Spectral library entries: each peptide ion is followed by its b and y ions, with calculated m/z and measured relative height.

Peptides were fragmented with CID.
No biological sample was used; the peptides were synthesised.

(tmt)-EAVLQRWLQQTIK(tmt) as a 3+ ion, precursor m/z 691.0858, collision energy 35
x=359.213 y=28 "b1"
x=376.276 y=100 "y1"
x=430.250 y=22 "b2"
x=463.785 y=17 "b6++"
x=489.360 y=50 "y2"
x=529.318 y=44 "b3"
x=556.824 y=50 "b7++"
x=590.407 y=50 "y3"
x=613.366 y=28 "b8++"
x=642.402 y=50 "b4"
x=651.398 y=11 "y8++"
x=677.396 y=17 "b9++"
x=715.427 y=22 "y9++"
x=718.466 y=39 "y4"
x=741.425 y=28 "b10++"
x=770.461 y=22 "b5"
x=771.970 y=39 "y10++"
x=791.949 y=56 "b11++"
x=821.504 y=44 "y11++"
x=846.525 y=33 "y5"
x=848.491 y=50 "b12++"
x=857.022 y=83 "y12++"
x=926.562 y=6 "b6"
x=959.609 y=100 "y6"
x=1145.688 y=11 "y7"
x=1225.725 y=22 "b8"
x=1695.974 y=6 "b12"

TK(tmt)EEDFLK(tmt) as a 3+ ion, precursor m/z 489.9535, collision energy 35
x=188.642 y=1 "y1++"
x=230.160 y=20 "b2++"
x=245.184 y=2 "y2++"
x=294.681 y=5 "b3++"
x=318.718 y=2 "y3++"
x=359.203 y=18 "b4++"
x=376.276 y=100 "y1"
x=416.716 y=57 "b5++"
x=440.753 y=3 "y5++"
x=459.313 y=12 "b2"
x=505.274 y=2 "y6++"
x=546.792 y=12 "b7++"
x=588.355 y=8 "b3"
x=636.428 y=35 "y3"
x=717.398 y=8 "b4"
x=751.455 y=8 "y4"
x=832.425 y=7 "b5"

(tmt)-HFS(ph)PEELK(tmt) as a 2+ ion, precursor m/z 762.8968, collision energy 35
x=367.229 y=12 "b1"
x=376.276 y=17 "y1"
x=489.360 y=17 "y2"
x=506.252 y=4 "y6++"
x=514.298 y=9 "b2"
x=518.721 y=4 "b6++"
x=575.263 y=15 "b7++"
x=618.402 y=10 "y3"
x=681.296 y=5 "b3"
x=747.445 y=3 "y4"
x=844.498 y=100 "y5"
x=907.391 y=5 "b5"
x=1011.496 y=5 "y6"
x=1036.434 y=7 "b6"
x=1149.518 y=6 "b7"
x=1158.565 y=5 "y7"

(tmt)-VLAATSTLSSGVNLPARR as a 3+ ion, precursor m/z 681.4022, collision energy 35
x=250.159 y=4 "y4++"
x=306.701 y=5 "y5++"
x=329.239 y=20 "b1"
x=331.220 y=5 "y2"
x=363.722 y=2 "y6++"
x=402.257 y=1 "y3"
x=413.256 y=1 "y7++"
x=441.767 y=5 "y8++"
x=442.323 y=16 "b2"
x=485.283 y=12 "y9++"
x=499.310 y=10 "y4"
x=513.360 y=21 "b3"
x=528.799 y=8 "y10++"
x=584.397 y=32 "b4"
x=585.341 y=14 "y11++"
x=612.394 y=4 "y5"
x=635.865 y=6 "y12++"
x=685.445 y=12 "b5"
x=726.437 y=9 "y6"
x=729.905 y=10 "y14++"
x=765.423 y=18 "y15++"
x=772.477 y=18 "b6"
x=800.942 y=39 "y16++"
x=825.505 y=4 "y7"
x=857.484 y=100 "y17++"
x=873.524 y=16 "b7"
x=882.527 y=6 "y8"
x=934.544 y=62 "b17++"
x=969.559 y=8 "y9"
x=986.608 y=4 "b8"
x=1056.591 y=4 "y10"
x=1073.640 y=5 "b9"
x=1217.694 y=1 "b11"
x=1316.762 y=1 "b12"
x=1430.805 y=1 "b13"
x=1543.889 y=1 "b14"

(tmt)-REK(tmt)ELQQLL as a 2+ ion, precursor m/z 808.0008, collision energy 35
x=386.271 y=4 "b1"
x=501.303 y=19 "y4"
x=515.314 y=4 "b2"
x=557.853 y=7 "b5++"
x=614.387 y=2 "y5"
x=621.882 y=36 "b6++"
x=685.911 y=97 "b7++"
x=742.453 y=100 "b8++"
x=743.430 y=9 "y6"
x=872.572 y=2 "b3"
x=1001.614 y=8 "b4"
x=1100.688 y=9 "y7"
x=1114.698 y=4 "b5"
x=1229.730 y=4 "y8"
x=1242.757 y=6 "b6"
x=1370.816 y=2 "b7"

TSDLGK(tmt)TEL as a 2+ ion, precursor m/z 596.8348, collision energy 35
x=261.145 y=2 "y2"
x=304.114 y=11 "b3"
x=362.192 y=8 "y3"
x=388.739 y=6 "y5++"
x=416.242 y=4 "b6++"
x=417.198 y=7 "b4"
x=445.281 y=7 "y6++"
x=466.766 y=10 "b7++"
x=474.219 y=3 "b5"
x=502.795 y=17 "y7++"
x=531.287 y=100 "b8++"
x=546.311 y=4 "y8++"
x=719.450 y=7 "y4"
x=776.472 y=34 "y5"
x=831.477 y=22 "b6"
x=889.556 y=6 "y6"
x=932.525 y=10 "b7"
x=1004.583 y=3 "y7"

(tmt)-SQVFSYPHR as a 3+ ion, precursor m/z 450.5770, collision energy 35
x=175.119 y=14 "y1"
x=205.119 y=13 "y3++"
x=286.651 y=6 "y4++"
x=312.178 y=9 "y2"
x=317.202 y=3 "b1"
x=330.167 y=10 "y5++"
x=403.701 y=27 "y6++"
x=409.231 y=100 "y3"
x=517.264 y=6 "y8++"
x=544.329 y=73 "b3"
x=572.294 y=21 "y4"
x=588.306 y=10 "b8++"
x=659.326 y=51 "y5"
x=691.398 y=13 "b4"
x=778.430 y=15 "b5"
x=806.394 y=11 "y6"
x=941.493 y=4 "b6"

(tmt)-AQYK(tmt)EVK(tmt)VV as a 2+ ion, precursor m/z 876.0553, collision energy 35
x=429.266 y=5 "b2"
x=574.413 y=14 "y3"
x=661.926 y=5 "y7++"
x=673.481 y=14 "y4"
x=725.955 y=14 "y8++"
x=767.982 y=100 "b7++"
x=802.524 y=10 "y5"
x=817.516 y=81 "b8++"
x=1078.630 y=19 "b5"
x=1159.781 y=5 "y6"
x=1177.698 y=10 "b6"
x=1322.845 y=5 "y7"

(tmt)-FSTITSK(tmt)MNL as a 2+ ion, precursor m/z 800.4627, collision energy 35
x=377.185 y=9 "y3"
x=464.271 y=6 "b2"
x=565.318 y=11 "b3"
x=612.347 y=20 "y9++"
x=677.894 y=20 "b8++"
x=678.402 y=21 "b4"
x=734.915 y=100 "b9++"
x=779.450 y=9 "b5"
x=821.475 y=11 "y5"
x=866.482 y=2 "b6"
x=922.523 y=22 "y6"
x=1035.607 y=10 "y7"
x=1136.655 y=8 "y8"
x=1223.687 y=18 "y9"

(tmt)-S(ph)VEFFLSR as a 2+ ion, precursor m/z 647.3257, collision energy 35
x=261.655 y=1 "y4++"
x=262.151 y=36 "y2"
x=335.190 y=15 "y5++"
x=375.235 y=9 "y3"
x=397.169 y=7 "b1"
x=399.711 y=5 "y6++"
x=449.245 y=3 "y7++"
x=496.237 y=10 "b2"
x=522.303 y=10 "y4"
x=625.280 y=100 "b3"
x=669.372 y=17 "y5"
x=772.348 y=9 "b4"
x=798.414 y=8 "y6"
x=897.483 y=14 "y7"
x=919.416 y=13 "b5"
x=1032.500 y=9 "b6"
x=1119.532 y=6 "b7"

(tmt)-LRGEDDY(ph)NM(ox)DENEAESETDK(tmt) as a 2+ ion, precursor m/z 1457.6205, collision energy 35
x=491.303 y=5 "y2"
x=499.355 y=6 "b2"
x=556.377 y=2 "b3"
x=592.350 y=9 "y3"
x=685.419 y=16 "b4"
x=721.393 y=3 "y4"
x=800.446 y=93 "b5"
x=808.425 y=30 "y5"
x=821.851 y=1 "y12++"
x=915.473 y=100 "b6"
x=937.468 y=7 "y6"
x=989.390 y=1 "b14++"
x=1000.388 y=2 "y14++"
x=1008.505 y=20 "y7"
x=1053.912 y=2 "b15++"
x=1057.901 y=3 "y15++"
x=1137.547 y=7 "y8"
x=1158.503 y=3 "b7"
x=1179.936 y=2 "y17++"
x=1212.473 y=7 "b18++"
x=1251.590 y=19 "y9"
x=1269.986 y=10 "b19++"
x=1272.546 y=8 "b8"
x=1286.497 y=7 "y19++"
x=1380.633 y=87 "y10"
x=1419.581 y=18 "b9"
x=1495.660 y=4 "y11"
x=1534.608 y=49 "b10"
x=1642.695 y=4 "y12"
x=1663.651 y=11 "b11"
x=1756.738 y=3 "y13"
x=1777.694 y=2 "b12"
x=1906.736 y=6 "b13"
x=1977.773 y=2 "b14"
x=1999.768 y=31 "y14"

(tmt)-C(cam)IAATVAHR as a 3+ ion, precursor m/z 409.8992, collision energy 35
x=156.593 y=4 "y2++"
x=175.119 y=18 "y1"
x=192.111 y=5 "y3++"
x=241.645 y=11 "y4++"
x=292.169 y=19 "y5++"
x=312.178 y=24 "y2"
x=327.688 y=16 "y6++"
x=363.206 y=9 "y7++"
x=383.215 y=100 "y3"
x=390.201 y=32 "b1"
x=419.748 y=3 "y8++"
x=482.283 y=47 "y4"
x=503.285 y=39 "b2"
x=527.289 y=10 "b8++"
x=574.322 y=35 "b3"
x=583.331 y=32 "y5"
x=645.359 y=37 "b4"
x=654.368 y=21 "y6"
x=725.405 y=2 "y7"
x=746.407 y=17 "b5"
x=845.475 y=2 "b6"
x=916.512 y=2 "b7"

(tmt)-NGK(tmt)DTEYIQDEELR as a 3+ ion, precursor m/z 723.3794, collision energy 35
x=288.203 y=28 "y2"
x=344.213 y=3 "b1"
x=379.750 y=1 "b3++"
x=401.235 y=6 "b2"
x=417.246 y=7 "y3"
x=437.263 y=82 "b4++"
x=487.787 y=5 "b5++"
x=533.264 y=1 "y8++"
x=546.288 y=45 "y4"
x=552.308 y=28 "b6++"
x=633.840 y=27 "b7++"
x=648.309 y=1 "y10++"
x=661.315 y=5 "y5"
x=690.382 y=21 "b8++"
x=754.411 y=14 "b9++"
x=789.374 y=6 "y6"
x=811.925 y=100 "b10++"
x=873.519 y=3 "b4"
x=876.446 y=31 "b11++"
x=884.452 y=2 "y12++"
x=902.458 y=4 "y7"
x=912.962 y=10 "y13++"
x=940.968 y=94 "b12++"
x=997.510 y=25 "b13++"
x=1065.521 y=11 "y8"
x=1194.564 y=2 "y9"
x=1266.673 y=3 "b7"
x=1295.611 y=30 "y10"
x=1379.757 y=2 "b8"

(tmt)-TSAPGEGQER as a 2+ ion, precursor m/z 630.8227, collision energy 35
x=304.162 y=2 "y2"
x=331.218 y=12 "b1"
x=418.250 y=21 "b2"
x=432.220 y=1 "y3"
x=489.287 y=94 "b3"
x=586.340 y=6 "b4"
x=618.284 y=2 "y5"
x=643.361 y=6 "b5"
x=675.306 y=4 "y6"
x=772.404 y=100 "b6"
x=829.425 y=7 "b7"
x=843.396 y=15 "y8"
x=930.428 y=30 "y9"
x=957.484 y=12 "b8"
x=1086.526 y=24 "b9"